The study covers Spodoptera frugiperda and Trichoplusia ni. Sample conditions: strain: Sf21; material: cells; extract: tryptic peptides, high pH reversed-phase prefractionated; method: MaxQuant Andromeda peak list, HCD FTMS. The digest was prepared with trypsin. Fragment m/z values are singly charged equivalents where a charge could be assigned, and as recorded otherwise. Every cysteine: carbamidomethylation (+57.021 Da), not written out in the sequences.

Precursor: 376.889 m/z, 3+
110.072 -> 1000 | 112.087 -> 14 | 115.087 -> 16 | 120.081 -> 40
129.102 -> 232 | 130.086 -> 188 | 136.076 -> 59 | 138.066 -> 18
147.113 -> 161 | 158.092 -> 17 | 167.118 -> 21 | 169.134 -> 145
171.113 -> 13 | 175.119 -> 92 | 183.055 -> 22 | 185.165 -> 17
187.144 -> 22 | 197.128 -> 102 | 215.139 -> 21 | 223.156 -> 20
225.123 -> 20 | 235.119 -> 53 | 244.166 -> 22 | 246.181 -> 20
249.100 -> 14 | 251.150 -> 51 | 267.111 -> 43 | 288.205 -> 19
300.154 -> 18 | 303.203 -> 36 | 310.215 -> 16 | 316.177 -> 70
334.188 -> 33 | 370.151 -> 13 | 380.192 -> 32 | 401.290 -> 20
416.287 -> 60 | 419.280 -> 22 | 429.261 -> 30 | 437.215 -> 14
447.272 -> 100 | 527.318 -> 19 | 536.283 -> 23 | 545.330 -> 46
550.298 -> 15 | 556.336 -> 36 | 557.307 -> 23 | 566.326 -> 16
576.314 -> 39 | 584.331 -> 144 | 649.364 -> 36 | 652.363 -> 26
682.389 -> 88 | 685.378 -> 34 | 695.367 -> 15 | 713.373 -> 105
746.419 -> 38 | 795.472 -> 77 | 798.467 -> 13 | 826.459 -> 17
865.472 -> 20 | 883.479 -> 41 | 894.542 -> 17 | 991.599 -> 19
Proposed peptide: HPVLHELGVK
Estimated probability: 99%
Mods: none
Chemical formula: C52H85N15O13
Calculated monoisotopic mass: 1127.6451 Da
Bonds covered: 9 of 9
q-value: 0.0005
Fragment assignments: {"110.072": "imm. H", "129.102": "y1-H2O", "130.086": "y1-NH3", "147.113": "y1", "169.134": "internal PV-CO", "584.331": "b5", "713.373": "b6", "197.128": "internal PV", "447.272": "b4", "682.389": "y6", "795.472": "y7", "316.177": "b3-H2O", "416.287": "y4", "235.119": "b2", "251.150": "internal LH", "545.330": "y5", "267.111": "internal HE", "883.479": "b8", "576.314": "internal PVLHE", "303.203": "y3", "556.336": "a5", "685.378": "a6", "334.188": "b3", "380.192": "internal LHE", "429.261": "b4-H2O", "419.280": "a4", "865.472": "b8-H2O", "223.156": "internal LH-CO", "246.181": "y2", "527.318": "y5-H2O", "991.599": "y9", "300.154": "internal ELG", "894.542": "y8", "826.459": "b7", "566.326": "b5-H2O", "310.215": "internal PVL", "695.367": "b6-H2O", "437.215": "internal HELG", "249.100": "internal HE-H2O", "171.113": "internal LG", "798.467": "a7"}